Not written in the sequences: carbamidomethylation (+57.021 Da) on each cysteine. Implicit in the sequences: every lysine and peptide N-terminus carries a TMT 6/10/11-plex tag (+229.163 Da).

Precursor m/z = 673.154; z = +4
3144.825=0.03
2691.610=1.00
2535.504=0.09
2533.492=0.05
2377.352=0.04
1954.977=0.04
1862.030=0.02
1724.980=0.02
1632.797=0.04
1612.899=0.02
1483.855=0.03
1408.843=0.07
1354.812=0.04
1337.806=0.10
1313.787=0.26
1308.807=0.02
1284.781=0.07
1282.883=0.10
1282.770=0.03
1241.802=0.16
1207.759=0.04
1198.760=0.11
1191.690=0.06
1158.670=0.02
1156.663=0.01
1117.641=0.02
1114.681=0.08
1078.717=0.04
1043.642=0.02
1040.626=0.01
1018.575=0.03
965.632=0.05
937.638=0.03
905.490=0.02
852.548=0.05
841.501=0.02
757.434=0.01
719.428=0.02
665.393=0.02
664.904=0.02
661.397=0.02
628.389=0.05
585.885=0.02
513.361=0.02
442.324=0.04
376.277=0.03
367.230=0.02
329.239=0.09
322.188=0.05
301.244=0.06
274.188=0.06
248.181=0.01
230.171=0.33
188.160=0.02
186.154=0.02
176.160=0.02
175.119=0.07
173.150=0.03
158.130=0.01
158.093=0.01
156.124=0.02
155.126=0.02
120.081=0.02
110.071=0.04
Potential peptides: {"HQKIIEEAPAPGIKSEVR": 0.90}
PTMs: only the fixed ones
Matched intensity: 22%
Cleavages seen: 9 of 17
Species: Homo sapiens
Measured neutral mass: 2688.587 Da
Order not fixed by the main ion series: Q2-K3, E7-A8, P9-A10, P11-E16
Peak annotations: 230.171 whole tag, 1114.681 y8, 175.119 y1, 274.188 y2, 965.632 b4, 852.548 b3, 1207.759 b6, 110.071 immonium H, 1078.717 b5, 1282.770 y10, 937.638 a4, 367.230 b1, 1724.980 y14, 158.093 y1-NH3

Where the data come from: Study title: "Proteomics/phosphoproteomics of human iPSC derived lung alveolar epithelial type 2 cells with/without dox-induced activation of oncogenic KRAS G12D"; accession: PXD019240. The sample was taken from Homo sapiens. Sample details: strain: iPSC line with NKX2-1 GFP and SFTPC tdTomato reporters; material: iPSC-derived alveolar epithelial type 2 cells; genotype: doxycycline-inducible KRAS G12D in AAVS1; extract: whole proteome; tmt mix: doxycycline vs vehicle. The proteins were cleaved with trypsin. Spectra were acquired on Q Exactive HF-X. These are deconvoluted peaks, so an ion of higher charge, the precursor included, can appear at its 1+ m/z.